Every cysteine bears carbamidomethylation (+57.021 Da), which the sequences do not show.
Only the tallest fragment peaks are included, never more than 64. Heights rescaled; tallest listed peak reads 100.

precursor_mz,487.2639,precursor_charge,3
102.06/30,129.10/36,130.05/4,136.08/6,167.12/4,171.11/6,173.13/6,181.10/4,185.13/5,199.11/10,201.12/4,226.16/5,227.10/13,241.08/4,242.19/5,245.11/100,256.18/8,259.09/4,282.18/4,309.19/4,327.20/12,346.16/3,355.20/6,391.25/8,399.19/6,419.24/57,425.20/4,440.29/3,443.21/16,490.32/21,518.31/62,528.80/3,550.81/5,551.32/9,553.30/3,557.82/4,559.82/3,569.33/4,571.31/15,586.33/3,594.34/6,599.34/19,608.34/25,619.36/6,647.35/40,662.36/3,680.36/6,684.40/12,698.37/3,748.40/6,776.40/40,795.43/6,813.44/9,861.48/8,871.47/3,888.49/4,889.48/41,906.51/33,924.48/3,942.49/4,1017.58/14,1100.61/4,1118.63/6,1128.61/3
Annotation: {"imm. E": 102.06, "y1-18": 130.05, "imm. Y": 136.08, "internal PT-28": 171.11, "internal PT-18": 181.10, "internal PT": 199.11, "internal KP": 226.16, "y2-18": 227.10, "internal EE-18": 241.08, "internal LK": 242.19, "y2": 245.11, "b2": 256.18, "internal EE": 259.09, "internal KPT-18": 309.19, "internal KPT": 327.20, "y3": 346.16, "a3": 391.25, "b3": 419.24, "y4-18": 425.20, "internal LKPT": 440.29, "y4": 443.21, "a4": 490.32, "b4": 518.31, "y5-18": 553.30, "b9^2": 557.82, "y5": 571.31, "b10-18^2": 599.34, "b10^2": 608.34, "a5": 619.36, "b5": 647.35, "y6": 684.40, "a6": 748.40, "b6": 776.40, "y7-18": 795.43, "y7": 813.44, "a7": 861.48, "b7-18": 871.47, "b7": 889.48, "y8-18": 924.48, "y8": 942.49, "b8": 1017.58}
Shortlist:
1) RVYVEELKPTPE (99%)
Modified residues: none
Chemical formula: C66H106N16O21
Explained intensity: 80%
Bonds covered: 9 of 11
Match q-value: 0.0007
Source protein: Beta-lactoglobulin (LGB, P02754)
Residues: 56-67
Termini: one end was not made by the enzyme

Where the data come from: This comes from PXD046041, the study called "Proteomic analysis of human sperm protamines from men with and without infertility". Origin (species): Homo sapiens. Sample conditions: material: sperm; extract: acid-extracted protamines, gel bands of protamine 1 and 2. Digestion of the proteins employed chymotrypsin. Measured on Orbitrap Fusion Lumos.